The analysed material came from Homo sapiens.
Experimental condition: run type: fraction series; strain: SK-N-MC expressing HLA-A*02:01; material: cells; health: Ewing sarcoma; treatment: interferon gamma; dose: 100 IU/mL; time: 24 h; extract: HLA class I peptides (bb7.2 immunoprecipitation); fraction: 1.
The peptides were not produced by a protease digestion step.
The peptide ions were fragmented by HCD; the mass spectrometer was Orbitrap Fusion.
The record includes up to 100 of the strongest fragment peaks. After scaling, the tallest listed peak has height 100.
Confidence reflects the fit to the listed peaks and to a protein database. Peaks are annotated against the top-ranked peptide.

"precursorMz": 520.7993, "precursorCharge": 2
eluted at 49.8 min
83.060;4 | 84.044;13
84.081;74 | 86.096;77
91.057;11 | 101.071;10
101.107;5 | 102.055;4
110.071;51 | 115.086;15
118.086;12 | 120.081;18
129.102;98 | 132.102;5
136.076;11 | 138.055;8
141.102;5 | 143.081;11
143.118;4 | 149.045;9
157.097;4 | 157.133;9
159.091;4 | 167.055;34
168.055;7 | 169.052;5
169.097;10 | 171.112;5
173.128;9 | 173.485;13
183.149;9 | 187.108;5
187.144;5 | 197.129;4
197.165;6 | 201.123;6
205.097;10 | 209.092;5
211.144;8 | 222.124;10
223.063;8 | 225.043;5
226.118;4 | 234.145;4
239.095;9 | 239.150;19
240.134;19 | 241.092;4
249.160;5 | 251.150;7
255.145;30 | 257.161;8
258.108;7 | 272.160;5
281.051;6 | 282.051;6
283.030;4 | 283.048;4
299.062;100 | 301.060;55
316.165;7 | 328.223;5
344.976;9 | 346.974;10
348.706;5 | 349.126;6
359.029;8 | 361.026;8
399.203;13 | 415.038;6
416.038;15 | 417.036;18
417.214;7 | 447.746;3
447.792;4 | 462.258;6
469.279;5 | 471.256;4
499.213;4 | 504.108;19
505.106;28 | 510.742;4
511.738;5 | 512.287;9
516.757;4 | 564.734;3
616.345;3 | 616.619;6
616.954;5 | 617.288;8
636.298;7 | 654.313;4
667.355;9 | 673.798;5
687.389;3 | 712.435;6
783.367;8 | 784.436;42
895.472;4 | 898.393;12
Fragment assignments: y1 +V at 118.086; y2 +H at 255.145; y4 +TI at 469.279; y5 +F at 616.345; y6 +A at 687.389; y7 +P at 784.436; b2 +KQ at 257.161; b8 2+ at 462.258; y8-NH3 at 895.472; y8-H2O 2+ at 447.746; b2-H2O at 239.150; b2-NH3 at 240.134; a1 at 101.107; precursor-NH3 2+ at 512.287; int(PAF) at 316.165; int(PAFT) at 417.214; int(PAFTIH) at 667.355; immonium Q-NH3 at 84.044; immonium K-NH3 at 84.081; immonium L/I at 86.096; immonium Q at 101.071; immonium H at 110.071; immonium F at 120.081
Hits:
#1 KQPAFTIHV	99%
Calculated mass: 1039.5815 Da | Precursor mass error: +2.5 ppm | Backbone bonds with an ion: 6 of 8 | Source protein: Cyclin-A2 (CCNA2, P20248) | Protein positions: 95-103 | Organism: Homo sapiens